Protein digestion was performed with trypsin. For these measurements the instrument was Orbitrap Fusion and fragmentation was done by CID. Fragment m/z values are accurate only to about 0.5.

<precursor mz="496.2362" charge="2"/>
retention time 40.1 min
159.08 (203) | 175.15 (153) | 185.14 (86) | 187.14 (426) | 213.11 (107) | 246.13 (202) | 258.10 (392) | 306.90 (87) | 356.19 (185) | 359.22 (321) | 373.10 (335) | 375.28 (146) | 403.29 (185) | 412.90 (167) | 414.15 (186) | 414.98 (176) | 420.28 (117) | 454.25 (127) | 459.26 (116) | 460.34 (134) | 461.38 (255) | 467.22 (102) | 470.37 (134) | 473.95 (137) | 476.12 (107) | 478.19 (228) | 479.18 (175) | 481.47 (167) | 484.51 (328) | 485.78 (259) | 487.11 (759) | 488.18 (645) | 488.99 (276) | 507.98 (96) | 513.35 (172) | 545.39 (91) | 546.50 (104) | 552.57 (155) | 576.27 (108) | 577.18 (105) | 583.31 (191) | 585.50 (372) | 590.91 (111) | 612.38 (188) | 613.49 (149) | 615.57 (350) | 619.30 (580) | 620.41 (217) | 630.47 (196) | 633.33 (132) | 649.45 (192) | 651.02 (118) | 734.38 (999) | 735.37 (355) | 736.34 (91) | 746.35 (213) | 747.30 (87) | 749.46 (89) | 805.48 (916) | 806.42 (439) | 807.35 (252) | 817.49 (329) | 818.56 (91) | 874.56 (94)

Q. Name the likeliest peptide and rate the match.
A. DAADMELAR - 99%

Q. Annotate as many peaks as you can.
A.
y6: 734.38
y7: 805.48
p-H2O^2+: 487.11
y5: 619.30
y7 M+1: 806.42
b2: 187.14
b3: 258.10
y6 M+1: 735.37
b4: 373.10
y3: 359.22
y5 M+1: 620.41
b7: 746.35
a2: 159.08
y2: 246.13
y7^2+: 403.29
y1: 175.15
b6: 633.33
b7 M+1: 747.30